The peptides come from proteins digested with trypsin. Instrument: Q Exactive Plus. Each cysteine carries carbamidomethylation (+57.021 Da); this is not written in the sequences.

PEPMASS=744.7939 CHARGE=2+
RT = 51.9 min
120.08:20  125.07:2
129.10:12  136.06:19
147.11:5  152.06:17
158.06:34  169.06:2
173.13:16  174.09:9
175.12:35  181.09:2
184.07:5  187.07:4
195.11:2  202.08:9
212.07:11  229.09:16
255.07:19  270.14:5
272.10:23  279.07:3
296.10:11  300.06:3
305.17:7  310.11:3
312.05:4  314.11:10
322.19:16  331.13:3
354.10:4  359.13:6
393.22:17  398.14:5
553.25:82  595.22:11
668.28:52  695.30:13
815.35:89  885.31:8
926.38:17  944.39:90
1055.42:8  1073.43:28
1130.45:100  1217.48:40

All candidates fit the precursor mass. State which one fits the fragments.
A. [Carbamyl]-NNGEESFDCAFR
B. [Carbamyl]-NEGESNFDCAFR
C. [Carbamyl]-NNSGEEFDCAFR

Best fit: C
The number of matched b and y ions is 9 for A, 7 for B and 13 for C.

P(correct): 0.90
Fragment matches: [(120.08, "imm. F"), (158.06, "b1"), (169.06, "internal GE-H2O"), (174.09, "internal NS-CO"), (175.12, "y1"), (184.07, "internal NS-H2O"), (187.07, "internal GE"), (202.08, "internal NS"), (255.07, "b2-NH3"), (272.10, "b2"), (322.19, "y2"), (331.13, "a3"), (359.13, "b3"), (393.22, "y3"), (398.14, "b4-H2O"), (553.25, "y4"), (668.28, "y5"), (815.35, "y6"), (926.38, "y7-H2O"), (944.39, "y7"), (1055.42, "y8-H2O"), (1073.43, "y8"), (1130.45, "y9"), (1217.48, "y10")]